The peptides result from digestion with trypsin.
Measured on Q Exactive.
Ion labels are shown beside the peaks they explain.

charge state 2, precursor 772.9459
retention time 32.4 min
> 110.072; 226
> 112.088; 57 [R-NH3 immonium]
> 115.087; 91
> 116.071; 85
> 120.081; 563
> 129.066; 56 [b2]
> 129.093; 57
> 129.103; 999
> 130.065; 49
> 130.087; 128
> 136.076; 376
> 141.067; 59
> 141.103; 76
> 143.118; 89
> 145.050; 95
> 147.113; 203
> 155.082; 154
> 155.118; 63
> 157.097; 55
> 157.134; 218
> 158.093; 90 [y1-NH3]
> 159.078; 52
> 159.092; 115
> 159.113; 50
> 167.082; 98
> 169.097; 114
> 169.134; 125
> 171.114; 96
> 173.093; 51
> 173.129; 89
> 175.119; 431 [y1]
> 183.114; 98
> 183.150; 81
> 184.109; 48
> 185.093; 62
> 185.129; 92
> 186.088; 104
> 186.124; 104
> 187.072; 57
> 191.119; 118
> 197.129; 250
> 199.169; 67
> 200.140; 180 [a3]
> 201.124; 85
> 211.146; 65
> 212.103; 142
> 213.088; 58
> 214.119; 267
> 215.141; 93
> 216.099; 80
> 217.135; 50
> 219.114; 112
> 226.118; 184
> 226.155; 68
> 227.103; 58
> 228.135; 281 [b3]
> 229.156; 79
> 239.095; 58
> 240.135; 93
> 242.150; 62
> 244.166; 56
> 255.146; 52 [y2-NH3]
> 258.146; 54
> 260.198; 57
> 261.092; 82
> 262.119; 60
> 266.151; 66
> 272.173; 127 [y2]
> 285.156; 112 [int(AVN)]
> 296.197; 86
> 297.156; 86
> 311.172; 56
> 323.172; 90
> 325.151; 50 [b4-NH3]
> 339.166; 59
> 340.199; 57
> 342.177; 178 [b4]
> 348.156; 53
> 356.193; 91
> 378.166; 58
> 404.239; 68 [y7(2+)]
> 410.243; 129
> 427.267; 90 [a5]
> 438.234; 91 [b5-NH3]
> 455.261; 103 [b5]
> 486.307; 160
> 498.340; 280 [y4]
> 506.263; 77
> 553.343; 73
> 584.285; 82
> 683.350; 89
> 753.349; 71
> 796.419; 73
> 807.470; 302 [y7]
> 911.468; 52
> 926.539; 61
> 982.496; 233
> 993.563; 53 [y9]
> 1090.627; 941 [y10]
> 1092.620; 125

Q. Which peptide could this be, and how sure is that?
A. GAVNIPSVPPDLLPR (confidence 0.99)

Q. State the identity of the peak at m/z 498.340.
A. Assignment for m/z 498.340: y4, i.e. the last 4 residues (LLPR), charge 1+.

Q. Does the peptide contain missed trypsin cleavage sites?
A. Count: 0.